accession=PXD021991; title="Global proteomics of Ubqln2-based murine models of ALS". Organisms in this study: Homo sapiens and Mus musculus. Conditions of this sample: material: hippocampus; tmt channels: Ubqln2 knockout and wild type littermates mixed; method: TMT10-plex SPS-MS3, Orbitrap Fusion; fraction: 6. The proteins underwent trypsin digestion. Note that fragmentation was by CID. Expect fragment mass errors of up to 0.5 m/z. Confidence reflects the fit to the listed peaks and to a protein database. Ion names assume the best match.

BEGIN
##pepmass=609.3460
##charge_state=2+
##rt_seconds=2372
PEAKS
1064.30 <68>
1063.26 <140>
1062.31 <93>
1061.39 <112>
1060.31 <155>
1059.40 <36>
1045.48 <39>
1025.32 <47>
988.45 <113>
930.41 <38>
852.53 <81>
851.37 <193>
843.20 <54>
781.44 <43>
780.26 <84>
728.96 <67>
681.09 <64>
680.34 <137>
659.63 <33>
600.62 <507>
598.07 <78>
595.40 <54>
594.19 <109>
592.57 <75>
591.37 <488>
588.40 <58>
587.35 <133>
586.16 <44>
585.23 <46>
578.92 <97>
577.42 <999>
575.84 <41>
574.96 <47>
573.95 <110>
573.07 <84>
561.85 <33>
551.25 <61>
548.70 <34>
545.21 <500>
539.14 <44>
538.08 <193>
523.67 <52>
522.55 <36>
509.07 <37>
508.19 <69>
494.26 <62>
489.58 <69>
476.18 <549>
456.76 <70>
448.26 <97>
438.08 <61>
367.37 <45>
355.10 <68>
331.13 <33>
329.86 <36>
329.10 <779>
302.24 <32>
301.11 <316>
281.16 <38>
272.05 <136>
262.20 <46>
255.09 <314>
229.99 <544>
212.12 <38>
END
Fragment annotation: y4 = 538.08, y6 = 780.26, y7 = 851.37, b2 = 438.08, b3 = 551.25, b4 = 680.34, b6 = 930.41, b7-H2O = 1025.32, precursor-H2O^2+ = 600.62, y4 M+1 = 539.14, y6 M+1 = 781.44, y7 M+1 = 852.53
Proposed sequence: (+229.16)-HALEYSLR
Est. probability: 90%
Calculated monoisotopic mass: 1216.6767 Da; Precursor mass error: +0.6 ppm; Explained intensity: 17%; Protein's organism: Mus musculus; Observed mass: 1216.677 Da; Order taken from the database: Y5-S6, L7-R8